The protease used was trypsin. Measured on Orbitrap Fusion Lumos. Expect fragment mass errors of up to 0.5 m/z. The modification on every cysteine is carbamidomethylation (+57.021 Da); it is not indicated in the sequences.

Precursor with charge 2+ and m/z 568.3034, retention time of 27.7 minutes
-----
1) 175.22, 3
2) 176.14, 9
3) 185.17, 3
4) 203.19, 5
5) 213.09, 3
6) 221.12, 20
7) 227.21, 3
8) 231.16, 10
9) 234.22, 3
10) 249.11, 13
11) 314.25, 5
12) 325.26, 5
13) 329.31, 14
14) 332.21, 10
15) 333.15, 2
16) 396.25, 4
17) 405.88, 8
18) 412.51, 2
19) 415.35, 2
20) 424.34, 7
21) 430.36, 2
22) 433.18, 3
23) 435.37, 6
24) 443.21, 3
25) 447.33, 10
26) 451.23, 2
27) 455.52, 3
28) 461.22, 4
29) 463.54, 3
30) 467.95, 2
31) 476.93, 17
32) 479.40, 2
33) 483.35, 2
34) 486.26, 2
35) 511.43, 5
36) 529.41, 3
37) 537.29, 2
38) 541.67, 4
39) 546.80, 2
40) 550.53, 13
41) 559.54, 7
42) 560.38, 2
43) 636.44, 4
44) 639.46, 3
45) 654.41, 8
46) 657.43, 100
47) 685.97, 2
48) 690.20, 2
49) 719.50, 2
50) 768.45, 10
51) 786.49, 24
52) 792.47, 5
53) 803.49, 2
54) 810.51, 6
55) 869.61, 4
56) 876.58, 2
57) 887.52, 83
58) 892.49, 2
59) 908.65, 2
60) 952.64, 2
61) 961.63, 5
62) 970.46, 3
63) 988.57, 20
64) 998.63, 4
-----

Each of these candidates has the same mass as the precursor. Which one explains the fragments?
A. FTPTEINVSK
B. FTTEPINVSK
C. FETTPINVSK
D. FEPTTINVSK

Selected: B, FTTEPINVSK. The number of matched b and y ions is 8 for A, 12 for B, 10 for C and 7 for D.

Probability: 99%
Peak labels: {"y6": 657.43, "y8": 887.52, "y7": 786.49, "y9": 988.57, "a2": 221.12, "y6++": 329.31, "b2": 249.11, "b2-H2O": 231.16, "y7-H2O": 768.45, "y4": 447.33, "b3-H2O": 332.21, "b4-H2O": 461.22, "y9-H2O": 970.46, "y6-H2O": 639.46, "y2": 234.22, "a4": 451.23, "b7": 803.49}